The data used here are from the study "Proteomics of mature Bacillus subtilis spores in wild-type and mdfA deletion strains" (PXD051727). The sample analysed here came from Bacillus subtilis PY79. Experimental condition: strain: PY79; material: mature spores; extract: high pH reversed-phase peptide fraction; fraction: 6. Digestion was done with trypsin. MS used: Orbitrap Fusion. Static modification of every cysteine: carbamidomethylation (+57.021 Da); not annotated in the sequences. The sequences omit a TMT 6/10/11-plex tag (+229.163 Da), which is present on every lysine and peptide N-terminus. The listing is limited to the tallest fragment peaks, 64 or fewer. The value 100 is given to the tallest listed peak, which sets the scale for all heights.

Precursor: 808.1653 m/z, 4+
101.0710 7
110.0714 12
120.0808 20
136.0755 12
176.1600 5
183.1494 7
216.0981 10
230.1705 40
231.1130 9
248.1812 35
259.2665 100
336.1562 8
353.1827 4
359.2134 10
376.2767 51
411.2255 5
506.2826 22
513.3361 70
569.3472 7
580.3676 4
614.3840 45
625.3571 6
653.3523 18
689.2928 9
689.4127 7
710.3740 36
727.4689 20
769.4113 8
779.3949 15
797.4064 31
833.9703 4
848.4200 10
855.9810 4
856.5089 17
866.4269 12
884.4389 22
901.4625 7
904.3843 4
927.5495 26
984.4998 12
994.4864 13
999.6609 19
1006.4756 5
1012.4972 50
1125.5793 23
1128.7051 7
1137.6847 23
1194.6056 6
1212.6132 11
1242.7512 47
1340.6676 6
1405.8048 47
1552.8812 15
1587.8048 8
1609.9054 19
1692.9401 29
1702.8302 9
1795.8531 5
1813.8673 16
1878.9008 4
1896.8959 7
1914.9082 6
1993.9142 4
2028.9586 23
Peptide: EFFGSSQLSQFM(ox)DQTNPLAELTHK
Match probability: 0.99
Other candidates: none in contention
Molecular formula: C138[13C]8H223N33[15N]2O45S
Theoretical neutral mass: 3228.6167 Da
Precursor error: +4.8 ppm
Matched intensity: 60%
Backbone bonds with an ion: 17 of 23
Protein's organism: Bacillus subtilis
Order not shown by the fragments: F11-N16, P17-L18
Marked peaks:
- imm Q, 101.0710
- imm H, 110.0714
- imm F, 120.0808
- internal SQ, 216.0981
- whole tag, 230.1705
- b1+, 359.2134
- y1+, 376.2767
- internal PLAE, 411.2255
- b2+, 506.2826
- y2+, 513.3361
- y8++, 569.3472
- y3+, 614.3840
- a3+, 625.3571
- b3+, 653.3523
- b4+, 710.3740
- y4+, 727.4689
- a5+, 769.4113
- b5-H2O+, 779.3949
- b5+, 797.4064
- y5+, 856.5089
- b6-H2O+, 866.4269
- b6+, 884.4389
- y6+, 927.5495
- a7+, 984.4998
- b7-H2O+, 994.4864
- b7+, 1012.4972
- b8+, 1125.5793
- y8+, 1137.6847
- b9-H2O+, 1194.6056
- b9+, 1212.6132
- b10+, 1340.6676
- b14-CH4SO+, 1813.8673
- b15-CH4SO+, 1914.9082
- b16-CH4SO+, 2028.9586